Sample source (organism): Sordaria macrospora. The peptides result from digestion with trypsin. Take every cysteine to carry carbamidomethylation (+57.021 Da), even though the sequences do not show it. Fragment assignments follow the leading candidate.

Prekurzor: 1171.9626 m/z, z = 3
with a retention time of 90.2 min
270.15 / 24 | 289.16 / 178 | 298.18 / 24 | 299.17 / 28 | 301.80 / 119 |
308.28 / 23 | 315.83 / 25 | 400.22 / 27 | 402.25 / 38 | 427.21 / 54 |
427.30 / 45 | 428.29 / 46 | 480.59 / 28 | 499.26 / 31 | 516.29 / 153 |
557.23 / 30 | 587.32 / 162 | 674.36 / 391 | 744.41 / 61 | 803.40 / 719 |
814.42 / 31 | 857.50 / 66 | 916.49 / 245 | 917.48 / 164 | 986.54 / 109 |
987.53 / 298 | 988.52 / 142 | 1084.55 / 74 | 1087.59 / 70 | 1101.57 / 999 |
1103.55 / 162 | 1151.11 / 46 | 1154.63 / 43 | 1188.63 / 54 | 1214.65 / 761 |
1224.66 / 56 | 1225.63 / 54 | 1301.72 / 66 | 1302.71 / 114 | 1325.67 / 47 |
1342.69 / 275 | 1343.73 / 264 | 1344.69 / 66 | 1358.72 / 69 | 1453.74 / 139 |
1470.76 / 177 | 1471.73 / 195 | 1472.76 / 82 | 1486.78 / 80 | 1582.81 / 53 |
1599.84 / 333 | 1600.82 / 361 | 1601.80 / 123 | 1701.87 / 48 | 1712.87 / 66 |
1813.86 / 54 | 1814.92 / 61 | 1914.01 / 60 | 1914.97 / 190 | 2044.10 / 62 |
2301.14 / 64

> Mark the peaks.
y2 at 289.16, internal-LGQ at 299.17, internal-TLGQ at 400.22, y3 at 402.25, b4 at 427.30, y4-17 at 499.26, y4 at 516.29, y5 at 587.32, y6 at 674.36, b7 at 744.41, y7 at 803.40, b8 at 857.50, y8 at 916.49, b9 at 986.54, y9 at 987.53, y10-17 at 1084.55, b10 at 1087.59, y10 at 1101.57, y21-18^2+ at 1154.63, b11 at 1188.63, y11 at 1214.65, b12 at 1301.72, y12-17 at 1325.67, y12 at 1342.69, b13 at 1358.72, y13-17 at 1453.74, y13 at 1470.76, b14 at 1486.78, y14-17 at 1582.81, y15 at 1712.87, y17 at 1914.97, b19 at 2044.10

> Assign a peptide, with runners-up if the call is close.
KKVAESTLETTLGQITTLEQQINAIESANINR
Assignment confidence: secure, 99%
Lower-ranked matches: nothing close

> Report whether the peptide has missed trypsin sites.
The chain stayed uncut after K1 and K2, which makes 2.

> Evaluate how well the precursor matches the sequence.
Calculated m/z: 1171.9635; error: -0.7 ppm.

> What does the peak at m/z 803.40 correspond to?
That's y7 at m/z 803.40, in other words the last 7 residues (ESANINR), charge 1+.

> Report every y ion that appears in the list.
y2, y3, y4, y5, y6, y7, y8, y9, y10, y11, y12, y13, y15 and y17.